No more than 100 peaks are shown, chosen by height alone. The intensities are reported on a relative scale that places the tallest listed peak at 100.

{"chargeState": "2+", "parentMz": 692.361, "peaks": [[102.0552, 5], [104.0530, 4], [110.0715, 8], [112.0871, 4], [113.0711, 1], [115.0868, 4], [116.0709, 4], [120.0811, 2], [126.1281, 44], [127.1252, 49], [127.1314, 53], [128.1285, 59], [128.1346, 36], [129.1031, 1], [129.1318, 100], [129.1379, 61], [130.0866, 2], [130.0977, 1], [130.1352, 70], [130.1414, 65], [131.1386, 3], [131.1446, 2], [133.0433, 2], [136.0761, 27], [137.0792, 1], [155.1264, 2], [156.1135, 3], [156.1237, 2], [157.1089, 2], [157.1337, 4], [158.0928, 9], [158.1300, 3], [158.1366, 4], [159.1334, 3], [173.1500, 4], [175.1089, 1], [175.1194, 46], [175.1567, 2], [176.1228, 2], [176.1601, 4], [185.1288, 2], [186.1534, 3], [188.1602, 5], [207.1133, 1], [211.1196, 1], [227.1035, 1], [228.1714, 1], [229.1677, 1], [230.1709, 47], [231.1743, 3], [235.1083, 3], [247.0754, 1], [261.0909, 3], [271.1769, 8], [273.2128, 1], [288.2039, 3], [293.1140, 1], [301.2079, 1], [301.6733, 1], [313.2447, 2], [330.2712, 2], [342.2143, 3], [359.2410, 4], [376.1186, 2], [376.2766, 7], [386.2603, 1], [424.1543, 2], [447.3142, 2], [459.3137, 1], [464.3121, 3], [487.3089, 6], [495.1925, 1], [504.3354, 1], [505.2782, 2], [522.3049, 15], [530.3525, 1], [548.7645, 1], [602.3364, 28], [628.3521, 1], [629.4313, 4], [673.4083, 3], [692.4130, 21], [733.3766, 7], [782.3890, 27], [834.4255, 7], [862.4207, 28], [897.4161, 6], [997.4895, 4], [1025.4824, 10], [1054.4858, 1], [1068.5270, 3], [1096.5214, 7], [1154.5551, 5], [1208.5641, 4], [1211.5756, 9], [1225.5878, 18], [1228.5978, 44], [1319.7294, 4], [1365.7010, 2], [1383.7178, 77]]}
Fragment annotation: 175.12 y1+ +R, 288.20 y2+ +L, 359.24 y3+ +A, 522.30 y4+ +Y, 782.39 y6+ +ME, 897.42 y7+ +D, 487.31 b2+ +K[+229.1629]E, 602.34 b3+ +D, 733.38 b4+ +M, 862.42 b5+ +E, 1025.48 b6+ +Y, 1096.52 b7+ +A, 548.76 b7++, 157.11 y1-H2O+, 158.09 y1-NH3+, 271.18 y2-NH3+, 342.21 y3-NH3+, 505.28 y4-NH3+, 330.27 a1+, 459.31 a2+, 834.43 a5+, 997.49 a6+, 1068.53 a7+, 1383.72 precursor+, 157.13 int(AL-CO), 185.13 int(AL), 207.11 int(YA-CO), 235.11 int(YA), 247.08 int(DM), 261.09 int(ME), 293.11 int(EY), 376.12 int(EDM), 424.15 int(MEY), 495.19 int(MEYA), 102.06 imm. E, 104.05 imm. M, 112.09 imm. R-NH3, 136.08 imm. Y, 230.17 intact tag, 126.13 tag reporter, 127.13 tag reporter, 127.13 tag reporter, 128.13 tag reporter, 128.13 tag reporter, 129.13 tag reporter, 129.14 tag reporter, 130.14 tag reporter, 130.14 tag reporter, 131.14 tag reporter, 131.14 tag reporter, 137.08 imm. Y M+1, 176.12 y1+ M+1, 231.17 intact tag M+1
Peptide matches: {"K[+229.1629]EDMEYALR": 0.70, "[+229.1629]-KEDMEYALR": 0.25}
The fragments leave the site open.
Source protein: Serine/arginine-rich splicing factor 9 (SRSF9, Q13242)
Location: 155-163
Organism: Homo sapiens
Neutral mass: 1382.707 Da

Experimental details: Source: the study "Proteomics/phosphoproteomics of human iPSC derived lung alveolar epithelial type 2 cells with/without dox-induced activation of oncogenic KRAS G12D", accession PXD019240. The sample was taken from Homo sapiens. Proteins were subjected to digestion with trypsin. What were the spectra measured on? Q Exactive HF-X. The software merged each recognised isotope cluster into one peak at charge 1.